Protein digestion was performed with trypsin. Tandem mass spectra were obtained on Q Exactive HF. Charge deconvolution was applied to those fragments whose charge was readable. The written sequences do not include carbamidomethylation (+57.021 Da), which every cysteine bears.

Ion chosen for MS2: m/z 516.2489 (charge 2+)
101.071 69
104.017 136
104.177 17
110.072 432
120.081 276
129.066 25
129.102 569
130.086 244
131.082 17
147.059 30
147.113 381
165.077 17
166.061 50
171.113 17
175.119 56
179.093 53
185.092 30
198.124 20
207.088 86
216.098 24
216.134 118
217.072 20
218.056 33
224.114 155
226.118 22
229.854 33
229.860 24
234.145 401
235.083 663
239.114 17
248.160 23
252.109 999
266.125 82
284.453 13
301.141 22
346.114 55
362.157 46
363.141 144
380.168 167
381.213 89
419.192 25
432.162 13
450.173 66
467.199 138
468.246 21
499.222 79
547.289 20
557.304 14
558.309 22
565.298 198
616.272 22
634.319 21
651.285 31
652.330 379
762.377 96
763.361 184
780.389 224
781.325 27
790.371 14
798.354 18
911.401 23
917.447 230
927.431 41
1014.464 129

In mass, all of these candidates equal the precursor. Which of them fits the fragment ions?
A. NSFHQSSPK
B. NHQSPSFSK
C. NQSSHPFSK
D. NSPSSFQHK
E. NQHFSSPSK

Chosen: B (NHQSPSFSK). Matched b and y ions: 2 for A, 13 for B, 6 for C, 2 for D and 6 for E.

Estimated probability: 99%
What each peak is: b2 252.109; b2-NH3 235.083; y1-H2O 129.102; imm(H) 110.072; y2 234.145; y1 147.113; y6 652.330; imm(F) 120.081; y1-NH3 130.086; y8 917.447; y7 780.389; y5 565.298; y7-NH3 763.361; b3 380.168; a2 224.114; b3-NH3 363.141; b4 467.199; y2-H2O 216.134; y7-H2O 762.377; y3 381.213; HQ internal 266.125; imm(Q) 101.071; b4-NH3 450.173; b3-H2O 362.157; b6 651.285; SP internal 185.092; b7-NH3 781.325; SPSF internal 419.192; QS internal 216.098; y4 468.246; y6-H2O 634.319; y5-H2O 547.289; b7 798.354